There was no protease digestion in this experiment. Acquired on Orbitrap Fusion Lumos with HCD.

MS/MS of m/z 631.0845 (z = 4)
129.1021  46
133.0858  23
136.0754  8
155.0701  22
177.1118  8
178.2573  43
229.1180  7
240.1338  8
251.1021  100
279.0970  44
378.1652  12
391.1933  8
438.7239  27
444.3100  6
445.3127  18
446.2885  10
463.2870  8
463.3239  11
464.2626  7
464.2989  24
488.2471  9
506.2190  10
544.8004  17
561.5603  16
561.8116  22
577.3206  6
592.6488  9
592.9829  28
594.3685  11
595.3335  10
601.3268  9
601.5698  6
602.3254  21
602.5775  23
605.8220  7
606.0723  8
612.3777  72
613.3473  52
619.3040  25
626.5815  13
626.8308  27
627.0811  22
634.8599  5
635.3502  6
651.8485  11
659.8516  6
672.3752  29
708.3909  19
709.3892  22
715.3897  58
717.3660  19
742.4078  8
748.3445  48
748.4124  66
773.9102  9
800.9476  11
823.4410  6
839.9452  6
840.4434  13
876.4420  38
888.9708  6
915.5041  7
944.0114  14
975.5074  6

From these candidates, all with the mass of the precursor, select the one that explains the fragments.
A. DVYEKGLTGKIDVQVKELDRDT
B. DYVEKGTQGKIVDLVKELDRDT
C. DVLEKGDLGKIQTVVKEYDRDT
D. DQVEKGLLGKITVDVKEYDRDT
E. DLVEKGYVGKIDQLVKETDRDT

DYVEKGTQGKIVDLVKELDRDT (B).

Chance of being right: 99%
Ions assigned: 136.0754: Y immonium | 229.1180: internal VE | 251.1021: a2 | 279.0970: b2 | 378.1652: b3 | 391.1933: y3 | 438.7239: y7 2+ | 506.2190: y4 | 544.8004: y9 2+ | 561.5603: y20 4+ | 561.8116: y20 4+ 13C | 602.3254: y21 4+ | 602.5775: y21 4+ 13C | 619.3040: y5 | 626.5815: parent-H2O 4+ | 626.8308: parent-NH3 4+ | 627.0811: parent-NH3 4+ 13C | 651.8485: y11 2+ | 659.8516: b12 2+ | 672.3752: y18 3+ | 708.3909: y12 2+ | 715.3897: y19 3+ | 717.3660: b13 2+ | 748.3445: y6 | 748.4124: y20 3+ | 773.9102: b14 2+ | 800.9476: y14 2+ | 823.4410: b15 2+ | 876.4420: y7 | 915.5041: y16 2+ | 944.0114: y17 2+ | 975.5074: y8